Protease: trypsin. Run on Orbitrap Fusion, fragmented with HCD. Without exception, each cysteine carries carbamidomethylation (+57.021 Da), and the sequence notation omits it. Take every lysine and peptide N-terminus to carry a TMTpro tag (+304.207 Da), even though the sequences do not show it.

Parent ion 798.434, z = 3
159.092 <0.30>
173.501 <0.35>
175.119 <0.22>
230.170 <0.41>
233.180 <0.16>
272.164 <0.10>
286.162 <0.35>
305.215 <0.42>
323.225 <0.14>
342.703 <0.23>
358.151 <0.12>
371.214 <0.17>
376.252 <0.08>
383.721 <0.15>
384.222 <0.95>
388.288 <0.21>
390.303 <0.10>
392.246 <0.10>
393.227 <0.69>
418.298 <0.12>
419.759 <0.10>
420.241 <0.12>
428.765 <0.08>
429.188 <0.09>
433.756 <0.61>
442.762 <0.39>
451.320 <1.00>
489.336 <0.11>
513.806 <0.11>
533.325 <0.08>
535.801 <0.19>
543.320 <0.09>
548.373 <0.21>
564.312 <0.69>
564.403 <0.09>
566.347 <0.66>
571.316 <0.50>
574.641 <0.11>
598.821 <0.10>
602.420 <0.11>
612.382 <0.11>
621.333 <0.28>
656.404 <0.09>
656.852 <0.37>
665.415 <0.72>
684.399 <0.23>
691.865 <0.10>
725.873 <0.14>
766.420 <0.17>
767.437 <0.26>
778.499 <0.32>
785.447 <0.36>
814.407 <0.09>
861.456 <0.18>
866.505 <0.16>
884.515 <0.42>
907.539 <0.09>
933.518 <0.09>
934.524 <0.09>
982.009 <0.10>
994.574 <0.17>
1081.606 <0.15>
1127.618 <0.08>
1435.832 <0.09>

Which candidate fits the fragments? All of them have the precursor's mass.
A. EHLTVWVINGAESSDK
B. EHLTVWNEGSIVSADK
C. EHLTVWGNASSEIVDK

C, which is EHLTVWGNASSEIVDK. Matching b and y ions: 11 for A, 11 for B and 20 for C.

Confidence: 0.99
Identified fragments: 451.320: y1 | 566.347: y2 | 665.415: y3 | 778.499: y4 | 907.539: y5 | 994.574: y6 | 1081.606: y7 | 571.316: b2 | 286.162: b2 2+ | 684.399: b3 | 342.703: b3 2+ | 785.447: b4 | 393.227: b4 2+ | 884.515: b5 | 442.762: b5 2+ | 535.801: b6 2+ | 1127.618: b7 | 564.312: b7 2+ | 621.333: b8 2+ | 656.852: b9 2+ | 767.437: b4-H2O | 384.222: b4-H2O 2+ | 866.505: b5-H2O | 433.756: b5-H2O 2+ | 543.320: a2 | 656.404: a3 | 358.151: internal-WGN | 429.188: internal-WGNA | 159.092: imm. W | 305.215: tag ion